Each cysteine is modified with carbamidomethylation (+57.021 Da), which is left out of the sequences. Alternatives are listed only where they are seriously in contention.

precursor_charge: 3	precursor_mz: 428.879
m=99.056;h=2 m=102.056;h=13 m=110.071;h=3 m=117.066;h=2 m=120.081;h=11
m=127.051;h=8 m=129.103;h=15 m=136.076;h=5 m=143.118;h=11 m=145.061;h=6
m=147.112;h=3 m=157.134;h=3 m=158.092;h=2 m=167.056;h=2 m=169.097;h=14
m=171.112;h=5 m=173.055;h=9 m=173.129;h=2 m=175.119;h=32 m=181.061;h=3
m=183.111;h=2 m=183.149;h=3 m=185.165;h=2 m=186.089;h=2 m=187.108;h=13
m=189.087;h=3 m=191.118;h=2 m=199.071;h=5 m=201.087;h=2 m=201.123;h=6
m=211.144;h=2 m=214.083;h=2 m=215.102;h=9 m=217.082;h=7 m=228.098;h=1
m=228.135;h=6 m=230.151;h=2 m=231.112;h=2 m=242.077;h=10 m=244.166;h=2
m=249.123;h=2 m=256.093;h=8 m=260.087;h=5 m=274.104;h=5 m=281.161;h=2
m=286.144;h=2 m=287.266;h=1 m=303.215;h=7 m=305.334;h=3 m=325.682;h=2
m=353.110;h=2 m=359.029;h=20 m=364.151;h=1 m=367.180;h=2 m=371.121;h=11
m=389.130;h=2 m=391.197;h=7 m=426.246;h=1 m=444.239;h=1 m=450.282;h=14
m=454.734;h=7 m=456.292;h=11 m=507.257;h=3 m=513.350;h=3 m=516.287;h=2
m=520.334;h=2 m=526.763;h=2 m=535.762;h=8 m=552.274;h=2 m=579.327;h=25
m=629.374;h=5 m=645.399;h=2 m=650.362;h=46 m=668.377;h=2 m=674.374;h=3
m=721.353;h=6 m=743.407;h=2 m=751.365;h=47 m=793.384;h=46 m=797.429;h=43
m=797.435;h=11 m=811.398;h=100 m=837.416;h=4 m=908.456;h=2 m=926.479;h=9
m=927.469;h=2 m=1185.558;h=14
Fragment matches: 175.12 -> y1; 303.22 -> y2; 450.28 -> y3; 579.33 -> y4; 650.36 -> y5; 325.68 -> y5^2; 797.43 -> y6; 926.48 -> y7; 507.26 -> y8^2; 535.76 -> y9^2; 1185.56 -> y10; 215.10 -> b2; 158.09 -> y1-NH3; 281.16 -> y4-H2O^2; 908.46 -> y7-H2O; 454.73 -> y7-H2O^2; 526.76 -> y9-H2O^2; 187.11 -> a2; 242.08 -> int. DGS-H2O; 256.09 -> int. GSE-H2O; 260.09 -> int. DGS; 274.10 -> int. GSE; 364.15 -> int. SEF; 389.13 -> int. DGSE; 102.06 -> E immonium; 120.08 -> F immonium
ID: VDGSEFAEFKR (99%)
Elemental formula: C57H85N15O19
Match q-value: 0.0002
Residues whose order the peaks leave open: none

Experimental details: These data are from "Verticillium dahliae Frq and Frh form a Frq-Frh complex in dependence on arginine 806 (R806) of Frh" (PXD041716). The sample was prepared from Verticillium dahliae JR2. The sample: strain: JR2; material: mycelium; medium: simulated xylem medium; time: 2 days; extract: GFP pull-down eluate. Protein digestion was performed with trypsin. Acquisition was done on Q Exactive HF. Charge deconvolution was applied to those fragments whose charge was readable.